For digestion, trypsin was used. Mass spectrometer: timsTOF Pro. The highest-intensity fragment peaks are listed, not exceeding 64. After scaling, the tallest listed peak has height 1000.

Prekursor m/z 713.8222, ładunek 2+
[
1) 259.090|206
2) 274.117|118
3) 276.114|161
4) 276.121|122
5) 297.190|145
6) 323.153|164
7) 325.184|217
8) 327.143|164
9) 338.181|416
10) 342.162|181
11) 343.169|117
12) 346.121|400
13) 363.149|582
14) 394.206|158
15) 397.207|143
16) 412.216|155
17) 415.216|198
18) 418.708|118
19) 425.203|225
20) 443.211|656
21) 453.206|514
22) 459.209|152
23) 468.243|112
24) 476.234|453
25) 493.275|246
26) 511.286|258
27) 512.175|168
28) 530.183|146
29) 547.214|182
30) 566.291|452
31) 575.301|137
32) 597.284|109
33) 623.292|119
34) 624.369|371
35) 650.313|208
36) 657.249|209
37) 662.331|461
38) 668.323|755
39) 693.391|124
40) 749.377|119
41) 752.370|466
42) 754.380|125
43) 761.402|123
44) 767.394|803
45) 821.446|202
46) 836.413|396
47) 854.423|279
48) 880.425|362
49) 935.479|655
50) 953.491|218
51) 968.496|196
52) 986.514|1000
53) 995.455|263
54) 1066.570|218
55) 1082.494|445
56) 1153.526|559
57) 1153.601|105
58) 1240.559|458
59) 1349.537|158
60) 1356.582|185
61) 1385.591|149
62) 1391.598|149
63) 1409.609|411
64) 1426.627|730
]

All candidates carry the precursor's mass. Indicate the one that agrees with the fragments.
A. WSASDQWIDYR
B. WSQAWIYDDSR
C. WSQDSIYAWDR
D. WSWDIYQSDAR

A - WSASDQWIDYR. Matched b and y ion counts: 11 for A, 3 for B, 5 for C and 3 for D.

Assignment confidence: 99%
Fragment ions: b2 274.117, b3-H2O 327.143, y2 338.181, y3 453.206, b5 547.214, y4 566.291, y5 752.370, y6 880.425, y7 995.455, y8 1082.494, y9 1153.526, y10 1240.559, prec 1426.627